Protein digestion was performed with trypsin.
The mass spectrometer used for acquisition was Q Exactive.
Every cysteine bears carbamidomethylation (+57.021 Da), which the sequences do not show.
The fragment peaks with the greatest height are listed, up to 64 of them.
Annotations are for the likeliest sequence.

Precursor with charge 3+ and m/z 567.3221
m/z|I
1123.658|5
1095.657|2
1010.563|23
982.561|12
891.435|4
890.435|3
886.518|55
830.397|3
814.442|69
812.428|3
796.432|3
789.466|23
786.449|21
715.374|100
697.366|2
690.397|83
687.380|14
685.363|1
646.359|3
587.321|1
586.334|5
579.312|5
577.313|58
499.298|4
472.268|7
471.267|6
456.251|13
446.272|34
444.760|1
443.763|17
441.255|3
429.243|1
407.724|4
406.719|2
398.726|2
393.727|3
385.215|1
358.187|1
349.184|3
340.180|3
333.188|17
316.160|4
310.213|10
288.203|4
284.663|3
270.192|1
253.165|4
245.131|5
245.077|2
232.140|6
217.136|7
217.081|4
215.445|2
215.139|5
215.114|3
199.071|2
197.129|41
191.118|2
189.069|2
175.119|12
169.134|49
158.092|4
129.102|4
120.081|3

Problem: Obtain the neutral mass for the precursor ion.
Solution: Computed: 1698.944 Da. Method: (m/z − 1.00728) × 3.

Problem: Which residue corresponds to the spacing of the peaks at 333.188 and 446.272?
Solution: The spacing of 113.084 matches leucine or isoleucine (L/I), whose residue mass is 113.084.

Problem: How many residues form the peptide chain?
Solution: 15 residues in total.

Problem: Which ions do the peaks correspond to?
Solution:
  175.12 y1
  232.14 y2
  333.19 y3
  446.27 y4
  577.31 y5
  690.40 y6
  789.47 y7
  886.52 y8
  443.76 y8 2+
  270.19 b2
  499.30 b4
  586.33 b5
  715.37 b6
  358.19 b6 2+
  814.44 b7
  407.72 b7 2+
  456.25 b8 2+
  1010.56 b9
  1123.66 b10
  158.09 y1-NH3
  215.11 y2-NH3
  316.16 y3-NH3
  429.24 y4-NH3
  253.17 b2-NH3
  191.12 b3-NH3 2+
  284.66 b5-H2O 2+
  697.37 b6-H2O
  349.18 b6-H2O 2+
  796.43 b7-H2O
  687.38 a6
  786.45 a7
  1095.66 a10
  169.13 VP-CO internal
  197.13 VP internal
  199.07 SE-H2O internal
  215.14 LT internal
  217.08 SE internal
  217.14 IM-CO internal
  245.13 IM internal
  310.21 PVI internal
  441.26 PVIM internal

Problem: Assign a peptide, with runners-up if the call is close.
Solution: LRQTSEVPVIMLTGR [confident]

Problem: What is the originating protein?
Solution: Two-component system response regulator (FRAAL6583, Q0RBI0), residues 40 to 54.